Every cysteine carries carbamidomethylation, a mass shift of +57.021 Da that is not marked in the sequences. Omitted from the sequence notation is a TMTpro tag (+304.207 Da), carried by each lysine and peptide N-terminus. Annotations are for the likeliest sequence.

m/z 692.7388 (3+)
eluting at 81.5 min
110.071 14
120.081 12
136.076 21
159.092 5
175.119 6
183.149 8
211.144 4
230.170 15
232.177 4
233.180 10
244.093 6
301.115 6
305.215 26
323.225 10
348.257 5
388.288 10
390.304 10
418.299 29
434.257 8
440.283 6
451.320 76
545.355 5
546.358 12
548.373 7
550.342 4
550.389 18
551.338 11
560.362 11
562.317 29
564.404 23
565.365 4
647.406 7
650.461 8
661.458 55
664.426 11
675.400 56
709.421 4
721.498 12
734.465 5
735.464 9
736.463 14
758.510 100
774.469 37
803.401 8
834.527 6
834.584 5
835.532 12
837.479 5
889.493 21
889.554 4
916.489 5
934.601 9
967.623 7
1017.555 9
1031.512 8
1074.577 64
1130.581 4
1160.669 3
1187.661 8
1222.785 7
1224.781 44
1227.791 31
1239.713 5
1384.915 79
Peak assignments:
mz,ion
451.320,y(1) +K
564.404,y(2) +L
661.458,y(3) +P
758.510,y(4) +P
889.554,y(5) +M
434.257,b(1) +E
562.317,b(2) +Q
675.400,b(3) +L
774.469,b(4) +V
889.493,b(5) +D
1017.555,b(6) +Q
1074.577,b(7) +G
1187.661,b(8) +I
647.406,a(3)
183.149,internal-PL-CO
211.144,internal-PL
244.093,internal-DQ
301.115,internal-DQG
305.215,intact tag
What it could be:
- EQLVDQGIMPPLK	confident, 99%
Modifications: only the fixed ones | Calculated monoisotopic mass: 2075.1946 Da | Intensity explained: 51% | Bonds covered: 12 of 12 | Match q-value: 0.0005 | Protein match: Myocardin related transcription factor B (Mrtfb, A0A8I6GJE3) | Protein's organism: Rattus norvegicus | Measured neutral mass: 2075.195 Da | Order not shown by the fragments: none

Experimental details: Species: Rattus norvegicus. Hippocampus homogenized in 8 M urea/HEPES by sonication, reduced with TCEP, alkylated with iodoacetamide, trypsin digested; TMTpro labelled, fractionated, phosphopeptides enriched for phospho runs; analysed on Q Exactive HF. The protease used was trypsin. The mass spectrometer used for acquisition was Q Exactive HF.